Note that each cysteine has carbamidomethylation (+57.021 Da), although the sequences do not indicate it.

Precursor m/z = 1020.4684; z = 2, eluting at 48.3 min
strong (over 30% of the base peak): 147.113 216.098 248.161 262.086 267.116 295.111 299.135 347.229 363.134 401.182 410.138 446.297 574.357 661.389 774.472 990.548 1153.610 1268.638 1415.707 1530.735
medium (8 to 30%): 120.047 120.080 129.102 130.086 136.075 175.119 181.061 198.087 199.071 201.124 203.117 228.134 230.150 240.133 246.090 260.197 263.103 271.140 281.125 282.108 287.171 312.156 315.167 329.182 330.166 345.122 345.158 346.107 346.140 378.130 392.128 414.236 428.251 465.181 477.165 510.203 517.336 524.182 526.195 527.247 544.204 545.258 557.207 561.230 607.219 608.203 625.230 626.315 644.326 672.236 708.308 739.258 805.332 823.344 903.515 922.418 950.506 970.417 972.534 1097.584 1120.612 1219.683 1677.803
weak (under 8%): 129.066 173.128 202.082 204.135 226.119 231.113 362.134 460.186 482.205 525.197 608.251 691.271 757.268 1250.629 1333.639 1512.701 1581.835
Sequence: TNM[+15.9949]FDFDYSELSGAVVTK
Chance of being right: 99%
Mods: oxidation on M3
Molecular formula: C90H134N20O32S
Precursor error: +1.4 ppm
Intensity explained: 73%
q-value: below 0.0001
From protein: SusC/RagA family protein (CUB97_06180, A0A2M8M9J5)
Position in protein: 600-617
Species: Prevotella intermedia
Order taken from the database: T1-N2
Matched peaks:
120.08	Imm-F
129.07	internal-GA
129.10	y1-H2O+
130.09	y1-NH3+
136.08	Imm-Y
147.11	y1+
173.13	internal-LS-CO
198.09	b2-H2O+
199.07	b2-NH3+
201.12	internal-LS
216.10	b2+
228.13	internal-GAV
230.15	y2-H2O+
248.16	y2+
262.09	internal-NM[+15.9949]
263.10	internal-FD
267.12	internal-M[+15.9949]F-CO
295.11	internal-M[+15.9949]F
299.14	b3-CH4SO+
312.16	internal-SEL-H2O
315.17	internal-SGAV
329.18	internal-LSGA
330.17	internal-SEL
345.12	b3-H2O+
346.11	b3-NH3+
347.23	y3+
363.13	b3+
378.13	internal-DFD
410.14	internal-M[+15.9949]FD
446.30	y4+
482.21	a4+
510.20	b4+
517.34	y5+
524.18	internal-NM[+15.9949]FD
525.20	internal-FDFD
557.21	internal-M[+15.9949]FDF
561.23	b5-CH4SO+
574.36	y6+
607.22	b5-H2O+
608.20	b5-NH3+
625.23	b5+
626.32	y12-NH3++
661.39	y7+
774.47	y8+
903.52	y9+
972.53	y10-H2O+
990.55	y10+
1153.61	y11+
1250.63	y12-H2O+
1268.64	y12+
1415.71	y13+
1530.74	y14+
1677.80	y15+

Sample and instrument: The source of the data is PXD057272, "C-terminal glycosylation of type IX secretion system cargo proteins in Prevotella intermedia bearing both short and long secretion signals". Sample source (organism): Prevotella intermedia ATCC 25611 = DSM 20706. Recorded for this sample: strain: ATCC 25611; medium: brain-heart infusion and tryptic soy broth with hemin, vitamin K and cysteine; time: 24 h growth. Digestion protease: trypsin. Tandem mass spectra were obtained on Orbitrap Fusion Lumos.